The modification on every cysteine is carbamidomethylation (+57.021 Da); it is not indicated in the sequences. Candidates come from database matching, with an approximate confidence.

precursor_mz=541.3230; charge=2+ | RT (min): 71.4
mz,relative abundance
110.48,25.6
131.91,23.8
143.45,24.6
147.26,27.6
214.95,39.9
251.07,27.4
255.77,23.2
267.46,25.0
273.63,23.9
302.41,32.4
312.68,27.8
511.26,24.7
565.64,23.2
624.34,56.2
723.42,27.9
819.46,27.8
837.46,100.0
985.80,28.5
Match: RPQELVNLL, probability 98%
Formula: C48H84N14O14
Calculated monoisotopic mass: 1080.6291 Da
Error: +2.1 ppm
Matched intensity: 40%
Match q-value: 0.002
Protein: Inter-alpha-trypsin inhibitor heavy chain H4 (ITIH4, Q3T052)
Position in protein: 738-746
Organism: Bos taurus
Neutral mass: 1080.631 Da
Cleavage: one end was not made by the enzyme
Order not fixed by the main ion series: R1-E4
Fragment assignments: 312.68 [b5++], 511.26 [b4], 624.34 [b5], 723.42 [b6], 837.46 [b7]

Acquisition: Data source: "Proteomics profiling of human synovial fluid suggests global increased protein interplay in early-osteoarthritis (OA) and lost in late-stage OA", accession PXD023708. Biological source: Homo sapiens. The study profiles the synovial fluid proteome of patients with late-stage knee osteoarthritis (arthroplasty), early knee osteoarthritis (arthroscopy for degenerative meniscal tear) and deceased controls without knee osteoarthritis. It examines differential expression and protein co-expression across the groups. Samples were measured mainly by data-independent acquisition, with some data-dependent runs. Sample conditions: material: synovial fluid. The sample was digested using trypsin. The spectra come from Q Exactive HF-X, and fragmentation was by HCD.